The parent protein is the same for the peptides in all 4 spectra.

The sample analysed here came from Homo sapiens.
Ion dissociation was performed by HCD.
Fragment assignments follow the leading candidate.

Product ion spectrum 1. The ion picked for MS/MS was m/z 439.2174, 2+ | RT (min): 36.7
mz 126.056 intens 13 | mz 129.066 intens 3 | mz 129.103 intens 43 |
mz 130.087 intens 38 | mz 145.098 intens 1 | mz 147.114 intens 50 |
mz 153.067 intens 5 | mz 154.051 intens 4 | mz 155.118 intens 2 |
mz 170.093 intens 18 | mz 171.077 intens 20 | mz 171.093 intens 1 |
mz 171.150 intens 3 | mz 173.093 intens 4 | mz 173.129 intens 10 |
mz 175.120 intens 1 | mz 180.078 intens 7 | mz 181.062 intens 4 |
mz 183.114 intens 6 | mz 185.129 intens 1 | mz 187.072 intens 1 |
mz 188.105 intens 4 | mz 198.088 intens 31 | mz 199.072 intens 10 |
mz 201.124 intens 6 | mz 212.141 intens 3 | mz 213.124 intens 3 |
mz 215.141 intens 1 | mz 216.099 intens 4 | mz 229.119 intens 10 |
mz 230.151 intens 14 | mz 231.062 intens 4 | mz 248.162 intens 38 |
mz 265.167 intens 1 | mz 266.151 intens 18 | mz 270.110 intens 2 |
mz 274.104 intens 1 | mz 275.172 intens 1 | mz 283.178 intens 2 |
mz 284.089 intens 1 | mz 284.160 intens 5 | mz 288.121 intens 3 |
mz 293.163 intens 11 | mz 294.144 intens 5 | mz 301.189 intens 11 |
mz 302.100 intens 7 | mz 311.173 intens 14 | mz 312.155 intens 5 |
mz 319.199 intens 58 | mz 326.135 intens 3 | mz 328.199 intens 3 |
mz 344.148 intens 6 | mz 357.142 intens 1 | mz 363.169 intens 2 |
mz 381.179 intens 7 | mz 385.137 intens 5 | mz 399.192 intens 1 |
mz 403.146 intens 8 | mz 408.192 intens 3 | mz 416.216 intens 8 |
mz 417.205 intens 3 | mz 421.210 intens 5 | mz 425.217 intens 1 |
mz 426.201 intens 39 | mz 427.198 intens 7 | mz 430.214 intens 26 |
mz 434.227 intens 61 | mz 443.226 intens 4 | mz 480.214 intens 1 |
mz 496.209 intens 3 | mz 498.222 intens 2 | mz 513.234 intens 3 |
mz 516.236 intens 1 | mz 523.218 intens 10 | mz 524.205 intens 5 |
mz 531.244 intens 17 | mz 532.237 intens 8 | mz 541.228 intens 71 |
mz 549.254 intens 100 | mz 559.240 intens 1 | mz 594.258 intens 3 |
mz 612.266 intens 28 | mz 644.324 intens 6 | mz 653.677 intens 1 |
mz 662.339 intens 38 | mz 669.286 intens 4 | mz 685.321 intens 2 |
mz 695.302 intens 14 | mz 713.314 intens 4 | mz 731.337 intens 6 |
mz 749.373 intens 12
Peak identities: y1-H2O 129.103, y1-NH3 130.087, AT-CO internal 145.098, y1 147.114, AT internal 173.093, SL-CO internal 173.129, SL-H2O internal 183.114, DA internal 187.072, a2 188.105, b2-H2O 198.088, b2-NH3 199.072, SL internal 201.124, b2 216.099, LD internal 229.119, y2-H2O 230.151, DD internal 231.062, y2 248.162, DAT-H2O internal 270.110, DAT internal 288.121, a3 301.189, DDA internal 302.100, b3-H2O 311.173, b3-NH3 312.155, y3 319.199, LDD internal 344.148, DDAT internal 403.146, y4-H2O 416.216, y4-NH3 417.205, b4-H2O 426.201, p-H2O 2+ 430.214, y4 434.227, y5-H2O 531.244, b5-H2O 541.228, y5 549.254, b5 559.240, b6-H2O 612.266, y6-H2O 644.324, y6 662.339, b7-H2O 713.314, y7 749.373
Best hit: QSLDDATK
Conf.: 99%

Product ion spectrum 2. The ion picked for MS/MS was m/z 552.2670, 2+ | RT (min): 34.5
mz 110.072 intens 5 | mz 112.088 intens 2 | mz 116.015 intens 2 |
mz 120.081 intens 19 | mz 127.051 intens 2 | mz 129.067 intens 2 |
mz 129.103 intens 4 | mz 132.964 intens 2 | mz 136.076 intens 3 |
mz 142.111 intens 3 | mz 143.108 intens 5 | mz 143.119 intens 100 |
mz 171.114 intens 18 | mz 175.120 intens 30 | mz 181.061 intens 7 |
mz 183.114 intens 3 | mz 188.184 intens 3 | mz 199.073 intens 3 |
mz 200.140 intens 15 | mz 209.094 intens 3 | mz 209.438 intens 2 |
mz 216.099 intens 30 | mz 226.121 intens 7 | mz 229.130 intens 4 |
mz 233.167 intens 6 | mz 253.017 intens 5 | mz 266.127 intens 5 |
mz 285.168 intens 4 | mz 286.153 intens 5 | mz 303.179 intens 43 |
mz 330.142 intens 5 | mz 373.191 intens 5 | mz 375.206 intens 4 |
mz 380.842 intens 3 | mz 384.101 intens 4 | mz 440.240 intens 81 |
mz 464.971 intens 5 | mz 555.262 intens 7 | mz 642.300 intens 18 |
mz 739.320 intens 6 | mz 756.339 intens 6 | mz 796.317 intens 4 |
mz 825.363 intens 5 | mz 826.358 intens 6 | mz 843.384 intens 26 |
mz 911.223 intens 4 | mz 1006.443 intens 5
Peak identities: imm. H 110.072, imm. R-NH3 112.088, imm. F 120.081, y1 175.120, a2 233.167, HQ internal 266.127, y2-H2O 285.168, y2-NH3 286.153, y2 303.179, y3 440.240, y4 555.262, y5 642.300, y6-NH3 739.320, y6 756.339, y7-H2O 825.363, y7-NH3 826.358, y7 843.384
Best hit: LFSNSDHQR
Conf.: 99%

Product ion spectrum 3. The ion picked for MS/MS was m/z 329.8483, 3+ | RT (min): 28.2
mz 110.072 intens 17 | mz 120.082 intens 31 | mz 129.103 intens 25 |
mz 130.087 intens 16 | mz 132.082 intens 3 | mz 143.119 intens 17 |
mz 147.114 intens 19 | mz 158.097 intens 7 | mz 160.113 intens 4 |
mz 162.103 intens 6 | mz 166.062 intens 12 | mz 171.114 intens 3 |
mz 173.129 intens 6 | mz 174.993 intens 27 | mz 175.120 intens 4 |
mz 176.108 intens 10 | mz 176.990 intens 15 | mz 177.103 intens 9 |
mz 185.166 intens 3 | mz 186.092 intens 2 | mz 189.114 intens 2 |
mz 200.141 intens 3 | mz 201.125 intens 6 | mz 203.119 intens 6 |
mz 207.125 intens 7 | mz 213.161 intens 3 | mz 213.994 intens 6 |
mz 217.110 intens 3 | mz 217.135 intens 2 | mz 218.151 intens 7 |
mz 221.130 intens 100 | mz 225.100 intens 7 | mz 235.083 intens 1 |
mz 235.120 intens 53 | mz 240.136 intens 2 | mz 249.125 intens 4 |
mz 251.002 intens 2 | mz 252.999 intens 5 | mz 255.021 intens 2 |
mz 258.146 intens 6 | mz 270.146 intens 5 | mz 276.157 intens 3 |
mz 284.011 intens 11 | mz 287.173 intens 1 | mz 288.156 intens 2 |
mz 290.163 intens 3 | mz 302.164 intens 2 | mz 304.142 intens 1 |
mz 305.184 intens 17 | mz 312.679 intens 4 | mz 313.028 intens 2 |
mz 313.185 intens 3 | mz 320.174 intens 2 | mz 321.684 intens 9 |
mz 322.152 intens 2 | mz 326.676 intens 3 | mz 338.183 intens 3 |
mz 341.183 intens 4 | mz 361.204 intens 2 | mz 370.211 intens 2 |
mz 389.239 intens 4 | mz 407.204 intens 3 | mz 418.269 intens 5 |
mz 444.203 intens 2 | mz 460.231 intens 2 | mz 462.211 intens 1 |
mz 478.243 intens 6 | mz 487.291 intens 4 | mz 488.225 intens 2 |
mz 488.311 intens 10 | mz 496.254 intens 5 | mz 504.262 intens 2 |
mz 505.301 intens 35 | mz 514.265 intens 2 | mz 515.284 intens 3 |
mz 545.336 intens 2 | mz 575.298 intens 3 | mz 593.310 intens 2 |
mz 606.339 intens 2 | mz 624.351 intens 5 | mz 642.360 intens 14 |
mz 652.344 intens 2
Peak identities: imm. H 110.072, imm. F 120.082, y1-H2O 129.103, y1-NH3 130.087, y1 147.114, y2-H2O 200.141, y2-NH3 201.125, PH-CO internal 207.125, y2 218.151, a2 221.130, HS internal 225.100, PH internal 235.120, b2 249.125, y3-H2O 287.173, y3-NH3 288.156, PHS-H2O internal 304.142, y3 305.184, y6-H2O 2+ 312.679, HSI-H2O internal 320.174, y6 2+ 321.684, PHS internal 322.152, HSI internal 338.183, y7-H2O 2+ 361.204, y7 2+ 370.211, y4 418.269, y5-H2O 487.291, y5 505.301, PHSISA internal 593.310, y6-H2O 624.351, y6 642.360
Best hit: TFPHSISAK
Conf.: 99%

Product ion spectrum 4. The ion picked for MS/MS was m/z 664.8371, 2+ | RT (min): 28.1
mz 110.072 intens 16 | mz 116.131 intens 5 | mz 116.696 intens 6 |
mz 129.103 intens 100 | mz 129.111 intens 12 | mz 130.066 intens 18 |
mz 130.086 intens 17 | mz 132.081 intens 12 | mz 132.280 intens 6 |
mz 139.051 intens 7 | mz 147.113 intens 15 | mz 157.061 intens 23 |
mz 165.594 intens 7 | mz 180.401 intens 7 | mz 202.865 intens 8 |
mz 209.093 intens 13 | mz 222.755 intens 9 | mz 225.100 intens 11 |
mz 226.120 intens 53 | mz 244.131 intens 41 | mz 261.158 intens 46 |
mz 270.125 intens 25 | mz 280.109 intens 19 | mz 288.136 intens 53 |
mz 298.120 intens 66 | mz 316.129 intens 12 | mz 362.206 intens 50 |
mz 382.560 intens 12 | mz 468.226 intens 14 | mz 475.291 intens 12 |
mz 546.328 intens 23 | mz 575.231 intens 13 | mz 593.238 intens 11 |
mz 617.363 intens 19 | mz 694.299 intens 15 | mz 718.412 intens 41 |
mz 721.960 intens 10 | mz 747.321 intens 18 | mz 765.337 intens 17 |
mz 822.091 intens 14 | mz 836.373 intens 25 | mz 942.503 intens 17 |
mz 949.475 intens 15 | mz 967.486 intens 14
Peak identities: imm. H 110.072, y1-H2O 129.103, y1-NH3 130.086, y1 147.113, SH internal 225.100, y2-NH3 244.131, y2 261.158, a2 288.136, b2-H2O 298.120, b2 316.129, y3 362.206, y4 475.291, y5 546.328, y6 617.363, b6-H2O 694.299, y7 718.412, b7-H2O 765.337, b8-H2O 836.373, y9 942.503
Best hit: EWASHTAALTNK
Conf.: 99%

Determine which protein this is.
Spindle assembly abnormal protein 6 homolog (SASS6, Q6UVJ0).

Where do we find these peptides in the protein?
QSLDDATK (169-176), EWASHTAALTNK (198-209), TFPHSISAK (540-548), LFSNSDHQR (618-626).

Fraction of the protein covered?
They cover 6% of the protein, 38 of its 657 residues.